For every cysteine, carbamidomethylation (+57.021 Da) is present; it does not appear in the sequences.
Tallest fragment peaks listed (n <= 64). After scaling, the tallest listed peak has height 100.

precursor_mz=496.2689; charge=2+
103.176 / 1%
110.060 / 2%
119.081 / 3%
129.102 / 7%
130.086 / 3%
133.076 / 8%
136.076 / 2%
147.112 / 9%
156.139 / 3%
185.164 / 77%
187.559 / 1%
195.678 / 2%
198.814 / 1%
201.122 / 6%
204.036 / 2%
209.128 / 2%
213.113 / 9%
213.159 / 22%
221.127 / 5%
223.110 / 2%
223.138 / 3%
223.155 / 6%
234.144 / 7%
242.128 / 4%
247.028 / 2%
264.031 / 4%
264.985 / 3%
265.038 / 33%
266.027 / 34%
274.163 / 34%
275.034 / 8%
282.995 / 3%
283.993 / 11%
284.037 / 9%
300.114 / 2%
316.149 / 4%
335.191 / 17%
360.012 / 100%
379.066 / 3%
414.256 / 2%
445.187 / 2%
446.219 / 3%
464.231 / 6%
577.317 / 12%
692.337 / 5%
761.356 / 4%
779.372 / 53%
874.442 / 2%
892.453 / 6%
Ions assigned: 185.164 = a2, 779.372 = y7, 213.159 = b2, 335.191 = y3, 577.317 = y5, 147.112 = y1, 234.144 = y2, 129.102 = y1-H2O, 201.122 = internal LS, 892.453 = y8, 464.231 = y4, 692.337 = y6, 761.356 = y7-H2O, 316.149 = internal LSD, 130.086 = y1-NH3, 446.219 = y4-H2O, 874.442 = y8-H2O, 445.187 = internal SDIE
Putative IDs:
1. VLSDIETSK	0.99
Chemical formula: C42H74N10O17
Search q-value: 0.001
Protein match: Vesicular-fusion protein SEC18 (DASC09_009530, A0AAV5QHJ7)
Residues: 747-755
Precursor neutral mass: 990.523 Da

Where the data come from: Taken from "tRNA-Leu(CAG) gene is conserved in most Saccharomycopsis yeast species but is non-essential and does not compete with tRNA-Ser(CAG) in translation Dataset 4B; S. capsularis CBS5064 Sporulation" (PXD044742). Derived from Saccharomycopsis capsularis. The study asks whether the conserved tRNA-Leu(CAG) gene of Saccharomycopsis yeasts causes CUG codons to be read as leucine as well as serine, particularly in meiosis and sporulation genes. This dataset holds shotgun proteomics of sporulating Saccharomycopsis capsularis strain CBS 5064 cultures, searched for CUG-site amino acid identity. Conditions of this sample: strain: CBS 5064; material: cells; treatment: sporulation conditions; medium: YM agar; time: 24 days at 25 °C. Enzyme used for proteolysis: trypsin. Data acquired on Q Exactive. Where isotope peaks gave a fragment's charge, it was converted to its singly charged m/z.